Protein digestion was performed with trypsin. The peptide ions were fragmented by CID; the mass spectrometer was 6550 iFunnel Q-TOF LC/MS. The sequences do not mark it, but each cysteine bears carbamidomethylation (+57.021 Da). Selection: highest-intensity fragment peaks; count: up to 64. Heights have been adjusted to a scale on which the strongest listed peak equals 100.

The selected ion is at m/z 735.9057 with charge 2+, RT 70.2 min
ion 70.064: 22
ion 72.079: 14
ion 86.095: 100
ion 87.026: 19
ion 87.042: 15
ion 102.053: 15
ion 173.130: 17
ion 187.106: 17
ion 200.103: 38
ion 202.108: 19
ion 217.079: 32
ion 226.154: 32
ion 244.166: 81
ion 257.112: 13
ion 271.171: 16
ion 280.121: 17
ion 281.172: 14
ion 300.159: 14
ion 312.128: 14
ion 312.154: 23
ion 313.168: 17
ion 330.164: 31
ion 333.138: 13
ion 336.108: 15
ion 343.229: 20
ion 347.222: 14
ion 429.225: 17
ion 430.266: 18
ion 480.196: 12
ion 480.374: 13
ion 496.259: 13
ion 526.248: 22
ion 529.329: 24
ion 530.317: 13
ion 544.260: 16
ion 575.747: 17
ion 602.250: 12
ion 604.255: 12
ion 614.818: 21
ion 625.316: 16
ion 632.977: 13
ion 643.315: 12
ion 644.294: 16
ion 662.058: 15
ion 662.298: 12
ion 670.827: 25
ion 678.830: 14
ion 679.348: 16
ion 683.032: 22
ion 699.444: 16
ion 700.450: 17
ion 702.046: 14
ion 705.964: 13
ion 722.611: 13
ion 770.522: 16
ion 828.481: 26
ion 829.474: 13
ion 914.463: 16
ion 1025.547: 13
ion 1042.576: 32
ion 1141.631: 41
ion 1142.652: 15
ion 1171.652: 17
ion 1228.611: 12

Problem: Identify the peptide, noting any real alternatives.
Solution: ESIVDVEGIVSVPK
Conf.: 0.99

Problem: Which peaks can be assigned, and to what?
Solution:
imm P	70.06
imm V	72.08
imm L/I	86.10
int VS	187.11
b2	217.08
y2-H2O	226.15
y2	244.17
b3-H2O	312.15
b3	330.16
y3	343.23
y4	430.27
b5-H2O	526.25
y5	529.33
b5	544.26
b6-H2O	625.32
y7	699.44
y8	828.48
y10-NH3	1025.55
y10	1042.58
y11	1141.63

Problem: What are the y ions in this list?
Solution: y2, y3, y4, y5, y7, y8, y10 and y11.

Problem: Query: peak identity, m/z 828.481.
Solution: mz=828.481; ion=y8; description=the last 8 residues (EGIVSVPK), charge 1+